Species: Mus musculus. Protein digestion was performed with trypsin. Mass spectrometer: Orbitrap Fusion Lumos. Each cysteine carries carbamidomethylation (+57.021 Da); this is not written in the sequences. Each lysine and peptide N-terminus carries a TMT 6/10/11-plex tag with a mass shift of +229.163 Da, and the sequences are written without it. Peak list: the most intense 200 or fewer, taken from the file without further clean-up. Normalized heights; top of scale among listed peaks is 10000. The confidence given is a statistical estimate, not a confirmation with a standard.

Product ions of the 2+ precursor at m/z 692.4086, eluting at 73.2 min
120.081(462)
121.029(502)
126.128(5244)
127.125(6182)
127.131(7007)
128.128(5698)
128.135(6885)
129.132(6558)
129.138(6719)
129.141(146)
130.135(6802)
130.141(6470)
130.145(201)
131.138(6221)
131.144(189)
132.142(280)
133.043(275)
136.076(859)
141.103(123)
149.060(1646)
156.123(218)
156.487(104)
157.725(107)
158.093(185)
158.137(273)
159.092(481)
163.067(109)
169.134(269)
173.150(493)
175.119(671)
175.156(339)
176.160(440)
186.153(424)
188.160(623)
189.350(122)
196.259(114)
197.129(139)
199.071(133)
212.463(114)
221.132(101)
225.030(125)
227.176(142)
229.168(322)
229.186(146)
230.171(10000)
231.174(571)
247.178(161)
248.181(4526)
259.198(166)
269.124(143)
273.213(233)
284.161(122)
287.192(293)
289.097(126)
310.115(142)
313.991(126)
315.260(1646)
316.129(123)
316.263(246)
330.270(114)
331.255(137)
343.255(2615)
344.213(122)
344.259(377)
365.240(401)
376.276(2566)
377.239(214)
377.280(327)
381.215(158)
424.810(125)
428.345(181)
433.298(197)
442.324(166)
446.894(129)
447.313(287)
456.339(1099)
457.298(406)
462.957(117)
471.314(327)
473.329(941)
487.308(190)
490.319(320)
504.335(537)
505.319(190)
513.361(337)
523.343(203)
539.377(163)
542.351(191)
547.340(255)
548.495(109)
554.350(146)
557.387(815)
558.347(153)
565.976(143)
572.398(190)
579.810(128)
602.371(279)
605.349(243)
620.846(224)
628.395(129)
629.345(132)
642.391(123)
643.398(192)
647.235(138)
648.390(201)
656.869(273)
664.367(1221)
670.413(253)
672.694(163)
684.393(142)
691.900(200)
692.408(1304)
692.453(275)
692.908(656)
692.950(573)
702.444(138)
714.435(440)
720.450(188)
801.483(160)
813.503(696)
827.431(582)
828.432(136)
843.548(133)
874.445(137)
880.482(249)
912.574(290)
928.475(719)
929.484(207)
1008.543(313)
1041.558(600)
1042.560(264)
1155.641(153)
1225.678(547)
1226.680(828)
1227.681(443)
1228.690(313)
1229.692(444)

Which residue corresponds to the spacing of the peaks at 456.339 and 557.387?
Here the gap is 101.048, a match for threonine (T) with its residue mass of 101.048.

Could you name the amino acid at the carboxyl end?
Lysine, written K.

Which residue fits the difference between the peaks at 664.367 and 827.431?
The residue mass of tyrosine (Y) is 163.063, which matches the gap of 163.064.

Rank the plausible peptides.
LLTYCQK (very high)

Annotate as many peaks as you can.
126.128 [tag reporter]; 127.125 [tag reporter]; 127.131 [tag reporter]; 128.128 [tag reporter]; 128.135 [tag reporter]; 129.132 [tag reporter]; 129.138 [tag reporter]; 129.141 [tag reporter]; 130.135 [tag reporter]; 130.141 [tag reporter]; 130.145 [tag reporter]; 131.138 [tag reporter]; 131.144 [tag reporter]; 132.142 [tag reporter isotope]; 133.043 [imm C(cam)]; 136.076 [imm Y]; 230.171 [tag ion]; 231.174 [tag ion isotope]; 315.260 [a1]; 316.263 [a1 isotope]; 343.255 [b1]; 344.259 [b1 isotope]; 376.276 [y1]; 377.280 [y1 isotope]; 428.345 [a2]; 456.339 [b2]; 487.308 [y2-NH3]; 504.335 [y2]; 539.377 [b3-H2O]; 557.387 [b3]; 664.367 [y3]; 692.408 [precursor++]; 692.453 [a4]; 692.908 [precursor++ isotope]; 702.444 [b4-H2O]; 720.450 [b4]; 827.431 [y4]; 828.432 [y4 isotope]; 880.482 [b5]; 928.475 [y5]; 929.484 [y5 isotope]; 1008.543 [b6]; 1041.558 [y6]; 1042.560 [y6 isotope]